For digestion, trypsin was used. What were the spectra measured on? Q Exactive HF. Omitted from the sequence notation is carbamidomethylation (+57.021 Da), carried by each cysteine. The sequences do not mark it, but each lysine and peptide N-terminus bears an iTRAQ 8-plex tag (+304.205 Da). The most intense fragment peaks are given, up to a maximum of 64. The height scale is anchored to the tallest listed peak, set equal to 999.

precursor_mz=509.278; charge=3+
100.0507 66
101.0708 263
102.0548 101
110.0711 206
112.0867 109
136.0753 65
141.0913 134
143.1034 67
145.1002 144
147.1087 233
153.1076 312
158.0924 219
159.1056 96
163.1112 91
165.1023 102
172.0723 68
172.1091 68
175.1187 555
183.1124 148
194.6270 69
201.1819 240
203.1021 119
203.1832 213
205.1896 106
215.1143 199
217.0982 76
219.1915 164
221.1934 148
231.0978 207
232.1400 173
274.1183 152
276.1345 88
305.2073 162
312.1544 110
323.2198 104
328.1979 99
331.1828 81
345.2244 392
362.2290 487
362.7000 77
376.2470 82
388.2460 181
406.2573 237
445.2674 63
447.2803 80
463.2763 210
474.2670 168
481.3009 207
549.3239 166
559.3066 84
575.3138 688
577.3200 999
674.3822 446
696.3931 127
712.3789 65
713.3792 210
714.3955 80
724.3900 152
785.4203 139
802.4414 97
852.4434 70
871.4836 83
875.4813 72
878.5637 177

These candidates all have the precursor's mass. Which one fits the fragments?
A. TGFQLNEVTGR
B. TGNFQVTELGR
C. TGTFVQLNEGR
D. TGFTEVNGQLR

B, TGNFQVTELGR. Matches among the b and y ions: 4 for A, 12 for B, 4 for C and 3 for D.

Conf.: confident
Assigned peaks:
175.1187 → y1
232.1400 → y2
345.2244 → y3
474.2670 → y4
575.3138 → y5
674.3822 → y6
802.4414 → y7
406.2573 → b1
463.2763 → b2
577.3200 → b3
724.3900 → b4
852.4434 → b5
158.0924 → y1-NH3
215.1143 → y2-NH3
328.1979 → y3-NH3
785.4203 → y7-NH3
445.2674 → b2-H2O
549.3239 → a3
696.3931 → a4
172.0723 → internal GN
203.1021 → internal TE-CO
231.0978 → internal TE
276.1345 → internal FQ
101.0708 → immonium Q
102.0548 → immonium E
112.0867 → immonium R-NH3